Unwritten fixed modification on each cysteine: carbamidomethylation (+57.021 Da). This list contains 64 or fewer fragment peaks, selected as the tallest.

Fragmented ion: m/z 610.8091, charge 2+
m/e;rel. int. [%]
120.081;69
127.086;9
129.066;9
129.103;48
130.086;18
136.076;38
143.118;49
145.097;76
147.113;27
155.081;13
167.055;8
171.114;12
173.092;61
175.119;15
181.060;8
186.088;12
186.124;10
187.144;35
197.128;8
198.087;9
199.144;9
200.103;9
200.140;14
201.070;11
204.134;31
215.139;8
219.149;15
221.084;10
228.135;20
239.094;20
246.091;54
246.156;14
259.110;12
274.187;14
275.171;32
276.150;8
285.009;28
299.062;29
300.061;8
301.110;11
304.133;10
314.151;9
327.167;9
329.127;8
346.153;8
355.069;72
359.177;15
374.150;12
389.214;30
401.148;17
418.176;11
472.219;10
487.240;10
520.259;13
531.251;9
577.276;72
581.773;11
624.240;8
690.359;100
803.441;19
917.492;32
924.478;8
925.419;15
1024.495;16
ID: TAMNILGMNAGK (confident)
Theoretical neutral mass: 1219.6053 Da
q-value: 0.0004
Precursor neutral mass: 1219.604 Da
Peaks accounted for: 129.066: internal AG, 129.103: y1-H2O, 130.086: y1-NH3, 143.118: internal LG-CO, 145.097: a2, 147.113: y1, 155.081: b2-H2O, 171.114: internal LG, 173.092: b2, 186.088: internal NA, 186.124: y2-H2O, 200.140: internal NI-CO, 204.134: y2, 228.135: internal NI, 246.091: internal MN, 275.171: y3, 304.133: b3, 359.177: internal MNI, 374.150: internal GMNA, 389.214: y4, 401.148: b4-NH3, 418.176: b4, 520.259: y5, 577.276: y6, 690.359: y7, 803.441: y8, 917.492: y9

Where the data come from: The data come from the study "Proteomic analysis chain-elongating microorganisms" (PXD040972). Experimental condition: organism: Clostridium kluyveri-dominated enrichment culture; material: cell pellet; medium: mineral medium. The enzyme used for digestion was trypsin. Fragmentation: HCD; instrument: Q Exactive.